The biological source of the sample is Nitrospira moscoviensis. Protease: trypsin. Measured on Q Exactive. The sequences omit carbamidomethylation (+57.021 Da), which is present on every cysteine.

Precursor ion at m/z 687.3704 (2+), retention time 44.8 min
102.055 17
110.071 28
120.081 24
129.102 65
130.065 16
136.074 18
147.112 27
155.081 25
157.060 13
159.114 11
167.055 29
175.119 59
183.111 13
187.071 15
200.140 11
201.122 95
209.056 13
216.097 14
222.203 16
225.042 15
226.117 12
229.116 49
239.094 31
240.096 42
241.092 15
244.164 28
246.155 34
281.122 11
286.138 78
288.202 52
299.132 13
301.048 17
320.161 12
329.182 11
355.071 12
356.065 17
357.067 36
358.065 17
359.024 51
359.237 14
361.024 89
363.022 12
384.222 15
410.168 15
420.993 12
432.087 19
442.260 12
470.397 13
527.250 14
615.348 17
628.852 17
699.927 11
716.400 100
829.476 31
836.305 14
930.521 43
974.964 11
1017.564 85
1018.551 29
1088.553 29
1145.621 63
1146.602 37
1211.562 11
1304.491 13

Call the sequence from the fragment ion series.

Neutral precursor mass: 1372.726 Da, from m/z 687.3704 at charge 2+.

Take water plus a proton (19.018) as the start and read the y series from the C-terminus:
y1 175.119: +156.101 = R
y2 246.155: +71.036 = A
y3 359.237: +113.082 = L/I
y5 615.348: +256.111 = a mass that would fit Q + Q
y6 716.400: +101.052 = T
y7 829.476: +113.076 = L/I
y8 930.521: +101.045 = T
y9 1017.564: +87.043 = S
y(n) 1145.621: +128.057 = a gap that may be Q, or A + G (this step gives no order)
The whole peptide (MH+) lies 228.11 above the last y ion, matching a gap that may be D + L/I, or E + V, or M + P (this step gives no order)

Series: b; read from: N-terminus; start: a proton (1.007):
b2 229.116: +228.109 = a gap that may be D + L/I, or E + V, or M + P (this step gives no order)
b3 286.138: +57.022 = G

Across the two ladders, b 286.138 to the complement of y 1017.564: 71.04 = A

Together the steps give {228.109}GASTLT{256.111}LAR, with each open stretch written as its mass. Each L may be isoleucine.

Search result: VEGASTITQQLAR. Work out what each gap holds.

228.109: VE, 228.111 by calculation
256.111: QQ, 256.117 by calculation
The whole peptide comes to 1372.731 Da, against 1372.726 measured.

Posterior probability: 99%
Ion assignments: E immonium = 102.055; y1 = 175.119; a2 = 201.122; int. GAS = 216.097; b2 = 229.116; y2 = 246.155; b3 = 286.138; y3 = 359.237; y5 = 615.348; y6 = 716.400; y7 = 829.476; y8 = 930.521; y9 = 1017.564; y11 = 1145.621